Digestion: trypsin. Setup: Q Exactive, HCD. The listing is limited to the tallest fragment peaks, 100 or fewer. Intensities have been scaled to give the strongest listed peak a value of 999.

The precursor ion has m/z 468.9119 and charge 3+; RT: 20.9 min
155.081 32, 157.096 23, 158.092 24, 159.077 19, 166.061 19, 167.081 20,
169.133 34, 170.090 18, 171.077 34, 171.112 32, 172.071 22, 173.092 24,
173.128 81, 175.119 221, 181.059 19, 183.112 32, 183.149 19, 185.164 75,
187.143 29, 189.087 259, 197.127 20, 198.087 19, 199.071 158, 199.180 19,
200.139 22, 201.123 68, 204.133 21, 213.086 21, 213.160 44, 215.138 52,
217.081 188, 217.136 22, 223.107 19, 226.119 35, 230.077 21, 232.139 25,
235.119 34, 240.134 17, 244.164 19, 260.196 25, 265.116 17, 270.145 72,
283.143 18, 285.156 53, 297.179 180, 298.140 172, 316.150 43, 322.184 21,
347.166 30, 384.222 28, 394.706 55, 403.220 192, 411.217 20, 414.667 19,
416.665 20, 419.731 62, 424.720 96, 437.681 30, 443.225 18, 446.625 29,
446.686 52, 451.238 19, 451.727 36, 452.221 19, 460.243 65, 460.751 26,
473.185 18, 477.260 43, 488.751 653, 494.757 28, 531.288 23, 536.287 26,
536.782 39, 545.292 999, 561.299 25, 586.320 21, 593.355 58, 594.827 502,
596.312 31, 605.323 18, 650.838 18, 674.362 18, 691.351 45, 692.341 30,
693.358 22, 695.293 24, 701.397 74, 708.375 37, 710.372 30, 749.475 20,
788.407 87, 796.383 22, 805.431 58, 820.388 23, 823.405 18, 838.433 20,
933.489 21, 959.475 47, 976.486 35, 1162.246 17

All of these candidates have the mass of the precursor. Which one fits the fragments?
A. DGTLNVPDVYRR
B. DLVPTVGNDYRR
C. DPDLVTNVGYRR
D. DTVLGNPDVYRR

DTVLGNPDVYRR (D).

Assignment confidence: 0.99
Identified fragments: 158.092 y1-NH3+ | 171.112 internal LG | 172.071 internal GN | 173.128 internal TV-CO | 175.119 y1+ | 183.112 internal TV-H2O | 185.164 internal VL-CO | 189.087 a2+ | 199.071 b2-H2O+ | 201.123 internal TV | 213.086 internal PD | 213.160 internal VL | 217.081 b2+ | 285.156 internal LGN | 297.179 y4++ | 298.140 b3-H2O+ | 316.150 b3+ | 384.222 internal VLGN | 394.706 y6-NH3++ | 403.220 y6++ | 451.238 y7-H2O++ | 451.727 y7-NH3++ | 460.243 y7++ | 477.260 y3-NH3+ | 488.751 y8++ | 536.287 y9-H2O++ | 536.782 y9-NH3++ | 545.292 y9++ | 593.355 y4+ | 594.827 y10++ | 691.351 y5-NH3+ | 708.375 y5+ | 788.407 y6-NH3+ | 805.431 y6+ | 959.475 y8-NH3+ | 976.486 y8+